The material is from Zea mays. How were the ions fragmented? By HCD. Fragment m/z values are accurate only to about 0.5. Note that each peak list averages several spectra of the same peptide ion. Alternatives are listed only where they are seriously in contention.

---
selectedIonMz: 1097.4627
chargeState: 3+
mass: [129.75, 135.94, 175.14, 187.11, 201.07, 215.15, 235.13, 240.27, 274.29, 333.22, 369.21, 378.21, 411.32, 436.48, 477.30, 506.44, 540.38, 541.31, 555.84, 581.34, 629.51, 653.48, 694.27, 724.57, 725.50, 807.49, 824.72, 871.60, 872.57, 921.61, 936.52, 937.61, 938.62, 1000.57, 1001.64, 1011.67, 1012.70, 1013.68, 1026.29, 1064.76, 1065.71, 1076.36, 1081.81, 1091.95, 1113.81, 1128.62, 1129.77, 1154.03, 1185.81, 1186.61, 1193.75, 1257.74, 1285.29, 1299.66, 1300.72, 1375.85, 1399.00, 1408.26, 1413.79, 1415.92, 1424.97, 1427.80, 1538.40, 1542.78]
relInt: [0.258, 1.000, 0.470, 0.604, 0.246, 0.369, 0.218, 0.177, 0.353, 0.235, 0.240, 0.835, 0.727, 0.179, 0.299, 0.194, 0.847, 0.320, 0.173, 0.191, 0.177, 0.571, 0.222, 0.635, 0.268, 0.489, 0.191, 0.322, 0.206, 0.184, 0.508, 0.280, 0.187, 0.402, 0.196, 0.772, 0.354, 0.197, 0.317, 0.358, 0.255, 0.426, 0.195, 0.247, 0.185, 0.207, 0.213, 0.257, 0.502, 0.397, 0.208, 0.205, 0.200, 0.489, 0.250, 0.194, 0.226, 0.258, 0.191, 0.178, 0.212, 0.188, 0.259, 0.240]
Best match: DVYVEDAQHEIN[Deamidated]EMDDEEQEM[Oxidation]AIEHVR
Confidence: 0.55
Alternatives: DVYVEDAQHEINEMDDEEQ[Deamidated]EM[Oxidation]AIEHVR [0.40]
Same sequence; the site is what is uncertain.
Explained peaks (best match): 175.14 [y1], 187.11 [a2], 215.15 [b2], 274.29 [y2], 378.21 [b3], 411.32 [y3], 436.48 [y7++], 477.30 [b4], 540.38 [y4], 541.31 [y4 isotope], 629.51 [y10++], 653.48 [y5], 724.57 [y6], 725.50 [y6 isotope], 871.60 [y7], 872.57 [y7 isotope], 1000.57 [y8], 1001.64 [y8 isotope], 1026.29 [y25+++], 1081.81 [b18++], 1128.62 [y9], 1185.81 [y19++], 1257.74 [y10], 1299.66 [b11], 1300.72 [b11 isotope]